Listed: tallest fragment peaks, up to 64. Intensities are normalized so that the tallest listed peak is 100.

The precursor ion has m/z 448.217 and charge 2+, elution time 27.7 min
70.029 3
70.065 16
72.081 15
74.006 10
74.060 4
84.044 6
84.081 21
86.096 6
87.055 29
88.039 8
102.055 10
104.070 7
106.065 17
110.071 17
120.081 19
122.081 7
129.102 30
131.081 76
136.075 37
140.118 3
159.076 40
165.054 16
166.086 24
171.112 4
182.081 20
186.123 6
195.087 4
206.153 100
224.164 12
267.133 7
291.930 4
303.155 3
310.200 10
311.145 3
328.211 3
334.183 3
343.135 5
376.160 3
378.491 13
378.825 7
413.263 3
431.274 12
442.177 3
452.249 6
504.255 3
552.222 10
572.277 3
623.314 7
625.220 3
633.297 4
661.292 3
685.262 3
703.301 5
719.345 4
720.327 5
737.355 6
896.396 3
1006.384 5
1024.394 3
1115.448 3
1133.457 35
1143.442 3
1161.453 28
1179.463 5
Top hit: SANGNGKTF
ID confidence: 99%
Modifications: none
Calculated mass: 894.4195 Da
Explained intensity: 32%
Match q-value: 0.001
Taxon: Homo sapiens
Measured neutral mass: 894.419 Da
Stretches of unproven order: S1-A2, G4-N5, G6-K7
Fragment matches: 74.060 -> imm. T; 84.081 -> imm. K-NH3; 87.055 -> imm. N; 120.081 -> imm. F; 131.081 -> a2; 159.076 -> b2; 166.086 -> y1; 267.133 -> y2; 303.155 -> y6-H2O^2; 343.135 -> internal NGNG; 452.249 -> y4; 623.314 -> y6; 719.345 -> y7-H2O; 720.327 -> y7-NH3; 737.355 -> y7

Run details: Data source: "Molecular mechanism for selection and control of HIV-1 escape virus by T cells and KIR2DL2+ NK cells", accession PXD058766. The study covers Homo sapiens and Human immunodeficiency virus 1. Conditions of this sample: strain: CD4.221-C*12:02; material: B lymphoblastoid cells; treatment: HIV-1 NL4-3 infection; genotype: virus wild type; time: 3 days post infection; extract: HLA class I peptides (W6/32 immunoprecipitation); fraction: odd fraction pool. Which protease was used? None; the peptides were measured undigested. Data were collected on Q Exactive HF.